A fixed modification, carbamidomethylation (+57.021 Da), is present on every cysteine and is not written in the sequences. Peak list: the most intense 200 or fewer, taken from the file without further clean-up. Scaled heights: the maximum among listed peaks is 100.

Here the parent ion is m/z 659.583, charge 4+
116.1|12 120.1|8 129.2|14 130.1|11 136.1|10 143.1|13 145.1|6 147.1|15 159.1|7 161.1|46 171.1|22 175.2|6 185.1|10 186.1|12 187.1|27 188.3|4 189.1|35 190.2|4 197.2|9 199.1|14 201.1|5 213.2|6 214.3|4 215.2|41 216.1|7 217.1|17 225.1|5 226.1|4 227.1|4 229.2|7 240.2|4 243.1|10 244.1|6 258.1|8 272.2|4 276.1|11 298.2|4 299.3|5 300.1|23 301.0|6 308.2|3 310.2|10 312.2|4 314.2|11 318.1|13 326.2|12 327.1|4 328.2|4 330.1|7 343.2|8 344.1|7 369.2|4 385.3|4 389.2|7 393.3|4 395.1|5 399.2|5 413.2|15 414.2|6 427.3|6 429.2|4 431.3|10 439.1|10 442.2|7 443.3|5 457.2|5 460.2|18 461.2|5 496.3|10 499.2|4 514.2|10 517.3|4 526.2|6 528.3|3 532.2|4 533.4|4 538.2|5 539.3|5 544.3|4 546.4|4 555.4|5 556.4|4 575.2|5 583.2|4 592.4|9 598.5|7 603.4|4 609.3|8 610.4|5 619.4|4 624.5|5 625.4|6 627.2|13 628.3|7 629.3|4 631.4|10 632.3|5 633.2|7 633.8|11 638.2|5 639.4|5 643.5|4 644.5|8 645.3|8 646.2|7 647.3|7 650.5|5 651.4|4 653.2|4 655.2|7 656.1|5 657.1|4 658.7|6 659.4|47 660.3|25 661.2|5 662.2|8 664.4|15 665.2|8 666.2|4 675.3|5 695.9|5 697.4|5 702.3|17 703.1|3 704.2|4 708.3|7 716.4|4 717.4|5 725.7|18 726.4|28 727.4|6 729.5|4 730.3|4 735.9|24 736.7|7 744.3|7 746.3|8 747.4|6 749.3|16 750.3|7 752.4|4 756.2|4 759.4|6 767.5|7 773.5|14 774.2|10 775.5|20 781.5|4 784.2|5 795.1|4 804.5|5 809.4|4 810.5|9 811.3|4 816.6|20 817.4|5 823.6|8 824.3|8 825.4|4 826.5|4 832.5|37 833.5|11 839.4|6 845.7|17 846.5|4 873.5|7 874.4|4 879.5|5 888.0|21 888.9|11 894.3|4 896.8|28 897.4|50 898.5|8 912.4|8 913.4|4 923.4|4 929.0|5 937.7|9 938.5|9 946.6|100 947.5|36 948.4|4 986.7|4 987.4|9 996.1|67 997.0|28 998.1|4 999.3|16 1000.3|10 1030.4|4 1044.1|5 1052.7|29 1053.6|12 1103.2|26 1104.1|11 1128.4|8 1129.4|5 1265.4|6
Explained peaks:
147.1 y1 +K
276.1 y2 +E
389.2 y3 +L
460.2 y4 +A
575.2 y5 +D
749.3 y7 +SS
912.4 y8 +Y
999.3 y9 +S
1128.4 y10 +E
725.7 y13++ +GKH
775.5 y14++ +V
832.5 y15++ +N
897.4 y16++ +E
946.6 y17++ +V
996.1 y18++ +V
1052.7 y19++ +L
702.3 y19+++
1103.2 y20++ +T
735.9 y20+++
845.7 y23+++ +SEL
189.1 b2 +TS
318.1 b3 +E
431.3 b4 +L
532.2 b5 +T
129.2 y1-H2O
258.1 y2-H2O
171.1 b2-H2O
300.1 b3-H2O
413.2 b4-H2O
514.2 b5-H2O
161.1 a2
136.1 Imm-Y
414.2 b4-H2O 13C
461.2 y4 13C
750.3 y7 13C
913.4 y8 13C
1000.3 y9 13C
1129.4 y10 13C
Interpretation: TSELTLVVENVGKHESYSSDALEK, high
Mods: none; Calculated monoisotopic mass: 2634.3025 Da; Matched intensity: 38%; Bond coverage: 20 of 23; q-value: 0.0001; Species: Drosophila melanogaster; Neutral mass: 2634.303 Da

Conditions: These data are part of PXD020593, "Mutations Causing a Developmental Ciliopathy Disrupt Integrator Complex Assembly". The study's record names Drosophila melanogaster and Homo sapiens. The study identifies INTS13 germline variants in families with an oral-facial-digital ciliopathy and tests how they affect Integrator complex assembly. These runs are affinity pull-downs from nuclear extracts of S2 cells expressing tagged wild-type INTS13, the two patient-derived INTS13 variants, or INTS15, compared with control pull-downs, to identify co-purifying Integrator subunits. Sample details: strain: S2. enzyme=trypsin. Note that the instrument was Orbitrap Fusion. Fragment m/z values are accurate only to about 0.5.